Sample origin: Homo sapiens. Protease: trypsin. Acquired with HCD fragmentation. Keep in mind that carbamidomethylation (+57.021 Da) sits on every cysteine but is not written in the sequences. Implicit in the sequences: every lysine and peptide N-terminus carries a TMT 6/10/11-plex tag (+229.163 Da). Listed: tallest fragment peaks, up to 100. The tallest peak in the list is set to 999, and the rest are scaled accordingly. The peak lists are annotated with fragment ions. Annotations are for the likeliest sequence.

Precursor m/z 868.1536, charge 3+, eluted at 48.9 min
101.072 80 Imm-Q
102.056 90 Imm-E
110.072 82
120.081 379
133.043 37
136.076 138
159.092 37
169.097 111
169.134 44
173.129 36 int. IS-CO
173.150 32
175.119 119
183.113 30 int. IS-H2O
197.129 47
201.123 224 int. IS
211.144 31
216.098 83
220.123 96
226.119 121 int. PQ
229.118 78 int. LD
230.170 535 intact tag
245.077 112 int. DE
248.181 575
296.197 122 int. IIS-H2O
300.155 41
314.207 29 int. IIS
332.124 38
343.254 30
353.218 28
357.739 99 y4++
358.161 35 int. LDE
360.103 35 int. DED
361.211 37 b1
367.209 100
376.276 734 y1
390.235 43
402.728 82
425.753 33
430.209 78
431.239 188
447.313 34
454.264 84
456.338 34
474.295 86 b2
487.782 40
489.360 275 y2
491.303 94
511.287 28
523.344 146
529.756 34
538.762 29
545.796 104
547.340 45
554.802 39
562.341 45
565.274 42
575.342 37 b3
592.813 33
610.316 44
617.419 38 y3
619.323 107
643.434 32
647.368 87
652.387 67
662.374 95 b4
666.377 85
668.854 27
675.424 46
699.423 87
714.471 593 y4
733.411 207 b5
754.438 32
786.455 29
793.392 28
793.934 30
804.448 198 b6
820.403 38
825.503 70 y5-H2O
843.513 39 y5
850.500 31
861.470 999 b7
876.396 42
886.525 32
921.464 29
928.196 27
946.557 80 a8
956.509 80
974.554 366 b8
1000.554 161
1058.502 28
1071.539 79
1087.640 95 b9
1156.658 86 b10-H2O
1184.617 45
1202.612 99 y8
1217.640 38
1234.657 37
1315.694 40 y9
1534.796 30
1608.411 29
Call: MITSAAGIISLLDEDEPQLK (very strong, 99%)
Error: +1.9 ppm
Intensity explained: 55%
Bond coverage: 16 of 19
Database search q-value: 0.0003